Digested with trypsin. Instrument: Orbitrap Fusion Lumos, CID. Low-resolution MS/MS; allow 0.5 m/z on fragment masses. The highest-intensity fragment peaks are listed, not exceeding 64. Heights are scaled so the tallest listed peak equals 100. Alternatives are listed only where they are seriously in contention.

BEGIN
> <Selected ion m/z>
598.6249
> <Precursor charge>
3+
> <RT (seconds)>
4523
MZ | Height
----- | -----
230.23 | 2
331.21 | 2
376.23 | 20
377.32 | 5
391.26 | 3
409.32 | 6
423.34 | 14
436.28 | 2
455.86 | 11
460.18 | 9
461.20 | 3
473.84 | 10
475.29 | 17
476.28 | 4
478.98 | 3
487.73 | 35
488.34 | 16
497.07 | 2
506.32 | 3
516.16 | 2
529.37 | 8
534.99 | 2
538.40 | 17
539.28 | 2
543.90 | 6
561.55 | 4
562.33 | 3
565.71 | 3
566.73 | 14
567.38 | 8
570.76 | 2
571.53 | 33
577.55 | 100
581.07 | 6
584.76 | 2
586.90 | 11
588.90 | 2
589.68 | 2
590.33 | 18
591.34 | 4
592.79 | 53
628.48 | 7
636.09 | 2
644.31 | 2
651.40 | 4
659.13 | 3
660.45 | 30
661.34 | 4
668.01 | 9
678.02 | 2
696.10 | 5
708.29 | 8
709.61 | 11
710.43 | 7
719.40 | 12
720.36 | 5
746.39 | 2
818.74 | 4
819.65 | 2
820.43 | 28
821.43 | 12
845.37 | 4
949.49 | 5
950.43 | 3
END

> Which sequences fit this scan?
1. [TMT6plex]-DDTM[Oxidation]HETEDVK[TMT6plex]	high

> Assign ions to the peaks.
376.23 y1, 377.32 y1 iso1, 423.34 b5^2, 460.18 b2, 461.20 b2 iso1, 475.29 y2, 476.28 y2 iso1, 487.73 b6^2, 538.40 b7^2, 543.90 y7^2, 590.33 y3, 591.34 y3 iso1, 592.79 parent-18^3, 660.45 b9^2, 668.01 y9^2, 708.29 b4, 709.61 b10^2, 719.40 y4, 720.36 y4 iso1, 820.43 y5, 821.43 y5 iso1, 845.37 b5, 949.49 y6, 950.43 y6 iso1

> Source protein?
Cytochrome b-c1 complex subunit 7 (Uqcrb, K3W4V0), residues 35 to 45; number of other genes with the same peptide: 1.

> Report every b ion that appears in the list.
b2, b4, b5, b6, b7, b9 and b10.

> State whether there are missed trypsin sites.
Missed sites: 0.

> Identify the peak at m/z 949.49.
m/z 949.49 is identified as y6, representing the last 6 residues (ETEDVK), charge 1+.